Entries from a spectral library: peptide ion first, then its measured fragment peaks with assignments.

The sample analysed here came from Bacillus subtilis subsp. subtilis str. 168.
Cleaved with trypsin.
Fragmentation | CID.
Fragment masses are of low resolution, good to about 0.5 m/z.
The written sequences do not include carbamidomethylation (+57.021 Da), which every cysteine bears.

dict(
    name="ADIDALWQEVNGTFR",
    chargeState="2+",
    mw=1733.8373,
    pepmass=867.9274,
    mz_array=np.array([322.23,480.23,486.17,554.43,571.50,577.32,581.33,594.36,599.29,693.51,718.33,757.41,766.67,767.57,774.84,785.34,790.37,804.54,805.54,810.94,811.78,822.45,832.87,838.07,840.82,841.49,849.67,850.62,852.78,855.89,858.28,897.67,913.53,932.60,933.59,950.49,993.89,1008.43,1013.81,1028.52,1042.44,1055.17,1069.92,1078.90,1083.99,1084.83,1101.58,1117.27,1118.63,1119.62,1136.60,1137.57,1141.55,1142.62,1227.41,1238.65,1249.77,1255.56,1312.68,1320.83,1396.29,1413.78,1435.74,1560.70]),
    intensity_array=np.array([74,275,170,84,84,62,70,484,355,337,70,102,77,86,88,480,189,62,81,82,83,572,64,171,99,61,229,381,90,115,66,73,189,110,141,853,67,78,158,113,257,96,91,66,129,73,63,64,202,143,1000,134,349,106,93,82,219,184,80,133,62,107,64,65]),
    label=["y2","y4","b5","","","y5-NH3","b6-H2O","y5","b6","y6","y12++","a7","","","y13++","b7","","y7-H2O","","","","y7","","","","","","","","","","","b8","","","y8","","","","","b9","","","","","","","","y9-H2O","y9-H2O iso1","y9","y9 iso1","b10","b10 iso1","","b11-NH3","y10","b11","b12","y11","","b13","y12","b14"]
)
Probability: 99%

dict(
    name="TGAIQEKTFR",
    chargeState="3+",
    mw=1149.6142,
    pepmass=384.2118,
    mz_array=np.array([129.18,131.14,159.07,169.12,185.16,186.06,212.10,223.10,230.19,242.17,251.13,252.22,285.12,313.33,331.68,363.49,365.90,366.70,369.30,370.17,372.45,375.01,375.74,378.25,395.97,404.83,417.41,423.28,449.80,450.43,451.16,460.59,461.44,462.40,469.30,475.06,487.58,496.99,497.88,516.71,525.49,526.40,527.39,538.58,569.02,625.70]),
    intensity_array=np.array([33,18,69,12,12,37,14,15,27,17,19,16,22,11,13,29,21,11,13,28,29,23,89,44,43,49,171,28,50,292,11,12,327,10,24,10,25,875,23,18,1000,38,58,13,52,11]),
    label=["","","b2","","","","","","b3","","","","","","","","","","","","","","","","","y6++","","y3","","","","","y7++","","","","","y8++","","","y9++","","","","",""]
)
Probability: 99%

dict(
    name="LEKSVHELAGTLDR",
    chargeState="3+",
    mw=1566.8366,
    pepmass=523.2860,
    mz_array=np.array([175.14,215.05,243.08,307.71,345.02,347.76,398.20,403.31,412.43,413.54,417.92,420.90,432.06,436.53,442.77,447.99,452.25,454.88,458.33,468.85,469.95,479.98,490.50,495.21,497.17,504.37,505.44,506.21,506.87,511.14,511.75,513.55,514.45,543.38,561.34,562.34,581.21,583.34,590.57,599.53,600.40,614.23,632.36,633.38,634.52,654.60,663.56,664.39,694.41,695.44,697.59,710.43,719.09,727.86,728.46,745.50,746.53,765.57,802.56,823.31,858.53,874.60,875.60,915.60]),
    intensity_array=np.array([48,164,177,39,47,99,59,104,368,64,74,44,67,57,95,43,81,188,42,504,55,40,138,45,48,631,104,71,83,93,90,259,127,49,767,144,123,73,76,177,42,48,554,167,43,158,1000,161,176,99,100,40,50,100,143,233,77,87,61,81,65,88,39,58]),
    label=["y1","","b2","","","b6++","","y3","b7++","","","","","","y12+++","","","","b4","b8++","","","","","","y4 or b9++","","","","","","","","y5-H2O","y5","y5 iso1","","b11++","","y11++","","","y6","y6 iso1","","","y12++","","b6","b6 iso1","b13++","","","y13++","","y7","y7 iso1","","","","","y8","y8 iso1",""]
)
Probability: 99%